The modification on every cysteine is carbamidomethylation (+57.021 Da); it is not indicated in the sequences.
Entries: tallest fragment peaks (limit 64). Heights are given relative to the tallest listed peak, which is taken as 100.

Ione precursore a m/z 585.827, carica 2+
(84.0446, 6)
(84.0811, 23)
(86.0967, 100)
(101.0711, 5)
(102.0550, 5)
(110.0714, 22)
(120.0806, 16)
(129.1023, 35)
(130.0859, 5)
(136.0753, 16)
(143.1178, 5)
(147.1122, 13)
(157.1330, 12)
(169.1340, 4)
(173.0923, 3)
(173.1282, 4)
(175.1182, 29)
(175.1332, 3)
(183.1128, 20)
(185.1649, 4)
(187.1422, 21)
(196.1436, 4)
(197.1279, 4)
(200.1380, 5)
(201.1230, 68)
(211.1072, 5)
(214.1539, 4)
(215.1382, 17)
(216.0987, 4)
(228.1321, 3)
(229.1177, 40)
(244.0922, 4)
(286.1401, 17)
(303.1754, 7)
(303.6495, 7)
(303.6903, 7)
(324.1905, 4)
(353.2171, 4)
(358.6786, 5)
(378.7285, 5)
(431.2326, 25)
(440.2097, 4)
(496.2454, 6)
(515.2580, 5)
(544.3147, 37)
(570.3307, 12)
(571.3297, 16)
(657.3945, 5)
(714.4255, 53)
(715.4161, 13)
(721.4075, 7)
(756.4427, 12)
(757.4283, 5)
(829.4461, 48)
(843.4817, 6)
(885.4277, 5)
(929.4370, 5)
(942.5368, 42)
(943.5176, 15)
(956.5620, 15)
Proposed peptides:
* EVLDGLIQQR (prob. 99%)
Intensity explained: 56%
Cleavages seen: 8 of 9
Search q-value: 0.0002
Precursor neutral mass: 1169.639 Da
Order taken from the database: E1-V2
Annotated peaks:
84.0446	imm(E-H2O)
86.0967	imm(L/I)
101.0711	imm(Q)
102.0550	a1
175.1182	y1
201.1230	a2
211.1072	b2-H2O
229.1177	b2
286.1401	int(LDG)
303.1754	y2
324.1905	b3-H2O
431.2326	y3
496.2454	b5-H2O
544.3147	y4
657.3945	y5
714.4255	y6
829.4461	y7
942.5368	y8

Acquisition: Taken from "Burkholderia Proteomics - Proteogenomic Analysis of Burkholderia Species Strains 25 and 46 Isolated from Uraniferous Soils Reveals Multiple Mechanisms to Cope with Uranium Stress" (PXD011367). Species sampled: Burkholderia sp. H5.7(2011). Recorded for this sample: strain: SRS-46; genome: SAMN08567954; material: cells; treatment: uranyl nitrate; dose: 1000 µM uranium; time: 1 day; medium: 4 M medium with 0.04% yeast extract. Digestion was done with trypsin. Recorded on Q Exactive.